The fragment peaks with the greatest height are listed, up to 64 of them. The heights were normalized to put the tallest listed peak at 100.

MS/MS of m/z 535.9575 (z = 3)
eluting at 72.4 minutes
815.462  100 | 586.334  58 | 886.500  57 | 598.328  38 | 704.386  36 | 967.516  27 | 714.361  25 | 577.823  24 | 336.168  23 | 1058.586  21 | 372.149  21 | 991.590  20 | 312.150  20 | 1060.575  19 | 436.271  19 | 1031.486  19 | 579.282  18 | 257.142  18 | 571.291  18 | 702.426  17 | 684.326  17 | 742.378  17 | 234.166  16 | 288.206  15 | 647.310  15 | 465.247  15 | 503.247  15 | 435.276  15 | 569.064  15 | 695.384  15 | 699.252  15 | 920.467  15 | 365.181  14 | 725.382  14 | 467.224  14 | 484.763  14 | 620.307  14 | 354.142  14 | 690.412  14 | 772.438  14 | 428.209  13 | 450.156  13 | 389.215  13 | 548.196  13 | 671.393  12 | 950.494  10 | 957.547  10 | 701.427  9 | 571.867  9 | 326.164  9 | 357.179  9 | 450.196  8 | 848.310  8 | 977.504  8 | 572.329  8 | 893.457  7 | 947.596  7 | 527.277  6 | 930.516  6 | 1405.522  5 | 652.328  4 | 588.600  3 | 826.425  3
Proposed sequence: SLSFIQGTTVHFLR
Confidence: probable
PTMs: none
Mass error: -10.5 ppm
Bonds covered: 8 of 13
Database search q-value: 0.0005
Precursor neutral mass: 1604.851 Da
Stretches of unproven order: S1-F4, G7-T8, L13-R14
Annotation: [(288.206, "y2"), (435.276, "y3"), (572.329, "y4"), (577.823, "y10-NH3²⁺"), (586.334, "y10²⁺"), (671.393, "y5"), (772.438, "y6"), (930.516, "y8"), (1058.586, "y9")]

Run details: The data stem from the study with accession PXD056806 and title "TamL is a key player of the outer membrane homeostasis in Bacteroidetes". The material is from Flavobacterium johnsoniae. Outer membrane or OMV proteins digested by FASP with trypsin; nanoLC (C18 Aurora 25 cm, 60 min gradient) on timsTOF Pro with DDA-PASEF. Conditions of this sample: medium: CYE medium. Proteins were proteolysed with trypsin. MS used: timsTOF Pro.